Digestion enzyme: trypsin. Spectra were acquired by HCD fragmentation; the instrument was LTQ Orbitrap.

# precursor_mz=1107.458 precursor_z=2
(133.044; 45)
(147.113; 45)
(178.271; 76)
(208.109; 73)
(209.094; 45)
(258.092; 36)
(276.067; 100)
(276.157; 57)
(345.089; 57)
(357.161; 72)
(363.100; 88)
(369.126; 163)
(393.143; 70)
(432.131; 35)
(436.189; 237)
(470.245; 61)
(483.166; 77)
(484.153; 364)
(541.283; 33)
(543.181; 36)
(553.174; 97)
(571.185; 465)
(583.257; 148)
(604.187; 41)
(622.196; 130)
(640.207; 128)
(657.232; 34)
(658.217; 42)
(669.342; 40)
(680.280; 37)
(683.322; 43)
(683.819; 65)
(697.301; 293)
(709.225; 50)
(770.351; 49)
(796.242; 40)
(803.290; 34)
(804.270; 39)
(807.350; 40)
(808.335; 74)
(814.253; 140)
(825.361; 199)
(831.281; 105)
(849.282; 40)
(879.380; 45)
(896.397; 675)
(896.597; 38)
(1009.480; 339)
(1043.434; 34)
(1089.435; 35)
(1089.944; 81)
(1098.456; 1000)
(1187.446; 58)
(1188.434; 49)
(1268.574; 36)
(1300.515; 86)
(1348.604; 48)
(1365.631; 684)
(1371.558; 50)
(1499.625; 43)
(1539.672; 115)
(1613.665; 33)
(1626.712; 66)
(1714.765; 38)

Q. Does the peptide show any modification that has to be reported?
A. Yes, carbamidomethylation on C3, propionamide on C7, carbamidomethylation on C9 and carbamidomethylation on C16.

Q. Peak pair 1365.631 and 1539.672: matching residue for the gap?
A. The step is 174.041; cysteine (C) with propionamide has residue mass 174.046 and matches it.

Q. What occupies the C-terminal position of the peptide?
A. The residue is lysine (K).

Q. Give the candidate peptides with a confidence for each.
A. QPC[Carbamidomethyl]DSSC[Propionamide]PC[Carbamidomethyl]VIAQNFC[Carbamidomethyl]EK
Probability correct: 0.90

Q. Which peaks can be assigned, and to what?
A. 133.044 [imm C(cam)], 147.113 [y1], 208.109 [b2-H2O], 209.094 [b2-NH3], 258.092 [int. PC[Carbamidomethyl]], 276.067 [int. C[Carbamidomethyl]D], 276.157 [y2], 345.089 [int. C[Carbamidomethyl]DS-H2O], 357.161 [int. PC[Carbamidomethyl]V], 363.100 [int. C[Carbamidomethyl]DS], 369.126 [b3-NH3], 436.189 [y3], 470.245 [int. PC[Carbamidomethyl]VI], 483.166 [b4-H2O], 484.153 [b4-NH3], 541.283 [int. PC[Carbamidomethyl]VIA], 571.185 [b5-NH3], 583.257 [y4], 657.232 [b6-H2O], 658.217 [b6-NH3], 669.342 [int. PC[Carbamidomethyl]VIAQ], 680.280 [y5-NH3], 683.322 [y11(2+)], 683.819 [y11(2+) iso1], 697.301 [y5], 770.351 [y12(2+)], 807.350 [y6-H2O], 808.335 [y6-NH3], 825.361 [y6], 831.281 [b7-H2O], 849.282 [b7], 879.380 [y7-NH3], 896.397 [y7], 1009.480 [y8], 1043.434 [y17(2+)], 1098.456 [precursor-H2O(2+)], 1187.446 [b10-H2O], 1268.574 [y10], 1300.515 [b11-H2O], 1348.604 [y11-NH3], 1365.631 [y11], 1371.558 [b12-H2O], 1499.625 [b13-H2O], 1539.672 [y12], 1613.665 [b14-H2O], 1626.712 [y13]

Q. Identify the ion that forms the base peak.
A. The signal at m/z 1098.456 is annotated precursor-H2O(2+): the whole peptide after loss of water.

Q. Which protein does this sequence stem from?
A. Histone-lysine N-methyltransferase EZH2 (EZH2, Q15910), residues 528 to 545.

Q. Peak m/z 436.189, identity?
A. At m/z 436.189: y3, corresponding to the last 3 residues (CEK), charge 1+.

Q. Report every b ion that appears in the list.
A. b7.